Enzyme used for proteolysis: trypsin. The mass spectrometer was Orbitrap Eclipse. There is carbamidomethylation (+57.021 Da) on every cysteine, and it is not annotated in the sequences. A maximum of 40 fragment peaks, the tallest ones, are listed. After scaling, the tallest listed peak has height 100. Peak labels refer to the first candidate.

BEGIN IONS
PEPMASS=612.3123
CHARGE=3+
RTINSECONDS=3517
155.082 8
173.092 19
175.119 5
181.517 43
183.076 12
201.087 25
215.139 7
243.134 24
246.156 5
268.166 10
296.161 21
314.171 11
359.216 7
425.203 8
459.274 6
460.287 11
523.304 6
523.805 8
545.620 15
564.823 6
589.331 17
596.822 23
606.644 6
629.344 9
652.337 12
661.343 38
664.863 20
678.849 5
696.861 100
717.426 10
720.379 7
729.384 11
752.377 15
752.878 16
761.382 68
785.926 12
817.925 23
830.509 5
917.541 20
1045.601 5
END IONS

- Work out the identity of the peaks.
  y1 +R 175.119
y2 +A 246.156
y4 +TL 460.287
y5 +E 589.331
y6 +K 717.426
y6^2+ 359.216
y7 +L 830.509
y8 +S 917.541
y8^2+ 459.274
y9 +Q 1045.601
y9^2+ 523.304
y10^2+ +M(ox) 596.822
y11^2+ +E 661.343
y12^2+ +A 696.861
y13^2+ +E 761.382
y14^2+ +L 817.925
y14^3+ 545.620
b2 +EA 201.087
b3 +L 314.171
y10-CH4SO^2+ 564.823
y11-CH4SO^2+ 629.344
y11-H2O^2+ 652.337
y12-CH4SO^2+ 664.863
y13-CH4SO^2+ 729.384
y13-H2O^2+ 752.377
y14-CH4SO^2+ 785.926
b2-H2O 183.076
b3-H2O 296.161
b4-H2O 425.203
a2 173.092
internal TL 215.139
internal LE 243.134
y13-H2O^2+ M+1 752.878

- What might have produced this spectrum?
  EALEAEM(ox)QSLKETLAR
How sure: 0.99